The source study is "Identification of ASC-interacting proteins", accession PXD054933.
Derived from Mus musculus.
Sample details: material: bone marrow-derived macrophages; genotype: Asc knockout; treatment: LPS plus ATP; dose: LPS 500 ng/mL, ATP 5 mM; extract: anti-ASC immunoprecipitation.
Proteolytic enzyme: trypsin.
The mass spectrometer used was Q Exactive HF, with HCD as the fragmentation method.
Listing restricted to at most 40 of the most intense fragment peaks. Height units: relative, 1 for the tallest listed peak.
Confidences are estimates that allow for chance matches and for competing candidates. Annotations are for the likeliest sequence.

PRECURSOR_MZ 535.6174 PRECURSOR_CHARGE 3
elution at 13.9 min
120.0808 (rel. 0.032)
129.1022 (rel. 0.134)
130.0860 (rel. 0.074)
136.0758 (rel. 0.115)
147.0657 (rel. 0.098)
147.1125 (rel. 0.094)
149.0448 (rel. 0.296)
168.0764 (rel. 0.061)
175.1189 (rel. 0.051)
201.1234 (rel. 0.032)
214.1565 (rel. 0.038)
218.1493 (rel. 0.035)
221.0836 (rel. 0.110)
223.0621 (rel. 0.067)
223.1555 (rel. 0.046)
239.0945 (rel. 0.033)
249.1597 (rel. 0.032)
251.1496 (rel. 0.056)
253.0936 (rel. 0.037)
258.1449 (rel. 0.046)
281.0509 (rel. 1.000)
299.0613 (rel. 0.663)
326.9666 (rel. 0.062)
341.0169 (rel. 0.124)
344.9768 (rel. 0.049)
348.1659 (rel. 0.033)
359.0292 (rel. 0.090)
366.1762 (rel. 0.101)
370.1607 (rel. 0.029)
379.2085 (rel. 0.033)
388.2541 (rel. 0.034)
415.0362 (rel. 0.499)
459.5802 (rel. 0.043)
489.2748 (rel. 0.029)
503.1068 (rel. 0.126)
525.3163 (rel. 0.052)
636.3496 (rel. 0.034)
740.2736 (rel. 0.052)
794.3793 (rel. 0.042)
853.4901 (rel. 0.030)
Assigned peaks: 147.11 y1 +K, 388.25 y3 +LQ, 525.32 y4 +H, 853.49 y7 +SLQ, 459.58 y12^3, 366.18 b3 +LDH, 129.10 y1-H2O, 130.09 y1-NH3, 258.14 y2-NH3, 636.35 y5-NH3, 348.17 b3-H2O, 201.12 a2
Possible identities:
1. LDHIDGTSLQHLQK (90%)
Formula: C69H113N21O23; Calculated mass: 1603.8318 Da; Share of listed intensity explained: 15%; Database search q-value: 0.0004; Protein: Interferon induced protein with tetratricpeptide repeats 1B like 1 (Ifit1bl1, E9PXF7); Protein's organism: Mus musculus